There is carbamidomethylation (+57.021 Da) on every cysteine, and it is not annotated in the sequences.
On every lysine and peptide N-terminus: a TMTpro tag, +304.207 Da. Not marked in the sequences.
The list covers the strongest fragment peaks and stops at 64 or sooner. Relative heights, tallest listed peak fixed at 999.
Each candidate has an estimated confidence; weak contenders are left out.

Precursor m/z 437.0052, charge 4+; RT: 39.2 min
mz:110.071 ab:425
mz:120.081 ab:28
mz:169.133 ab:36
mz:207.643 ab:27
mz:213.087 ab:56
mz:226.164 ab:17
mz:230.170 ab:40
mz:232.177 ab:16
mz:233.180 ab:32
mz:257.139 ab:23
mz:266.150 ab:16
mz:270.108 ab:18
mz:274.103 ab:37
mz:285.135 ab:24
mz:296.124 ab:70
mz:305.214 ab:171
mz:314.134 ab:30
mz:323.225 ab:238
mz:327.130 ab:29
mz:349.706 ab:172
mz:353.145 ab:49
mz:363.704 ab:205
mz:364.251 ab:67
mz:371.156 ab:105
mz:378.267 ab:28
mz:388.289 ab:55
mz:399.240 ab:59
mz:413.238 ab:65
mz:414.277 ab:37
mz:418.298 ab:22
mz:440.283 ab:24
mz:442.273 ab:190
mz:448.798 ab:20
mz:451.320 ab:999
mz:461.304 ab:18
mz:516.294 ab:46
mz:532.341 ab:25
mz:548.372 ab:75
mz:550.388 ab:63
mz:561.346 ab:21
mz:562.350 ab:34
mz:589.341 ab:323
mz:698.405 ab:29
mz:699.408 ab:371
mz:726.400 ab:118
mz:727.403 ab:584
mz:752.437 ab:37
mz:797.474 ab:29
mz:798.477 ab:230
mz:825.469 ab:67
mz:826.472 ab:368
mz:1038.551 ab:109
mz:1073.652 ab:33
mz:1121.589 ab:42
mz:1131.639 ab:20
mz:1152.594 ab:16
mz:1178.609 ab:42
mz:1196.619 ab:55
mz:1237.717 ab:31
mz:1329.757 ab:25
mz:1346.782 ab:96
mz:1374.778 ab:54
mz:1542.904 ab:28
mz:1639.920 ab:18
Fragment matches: 451.320 [y1 +K] | 226.164 [y1^2+] | 550.388 [y2 +V] | 442.273 [b1 +H] | 589.341 [b2 +F] | 726.400 [b3 +H] | 363.704 [b3^2+] | 825.469 [b4 +V] | 413.238 [b4^2+] | 414.277 [a1] | 561.346 [a2] | 698.405 [a3] | 797.474 [a4] | 213.087 [int. PD] | 257.139 [int. FH-CO] | 274.103 [int. DTG] | 285.135 [int. FH] | 296.124 [int. PDT-H2O] | 314.134 [int. PDT] | 371.156 [int. PDTG] | 110.071 [immonium H] | 120.081 [immonium F] | 305.214 [intact tag]
Proposed peptide: HFHVPDTGVK
Assignment confidence: firm
Also possible: none found
Mods: only the fixed ones; Precursor error: -0.0 ppm; Cleavages seen: 6 of 9; Protein match: Actin-binding LIM protein 2 (Ablim2, Q6KC51); Protein positions: 420-429; Precursor neutral mass: 1743.992 Da

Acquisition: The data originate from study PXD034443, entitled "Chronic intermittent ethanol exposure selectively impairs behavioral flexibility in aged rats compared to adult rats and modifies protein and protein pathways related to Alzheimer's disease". Organism: Rattus norvegicus. Recorded for this sample: material: hippocampus; time: aged (70 weeks old at start); tmt mix: ethanol gavage and water gavage rats; fraction: 7. enzyme=trypsin. Instrument of acquisition: Q Exactive HF.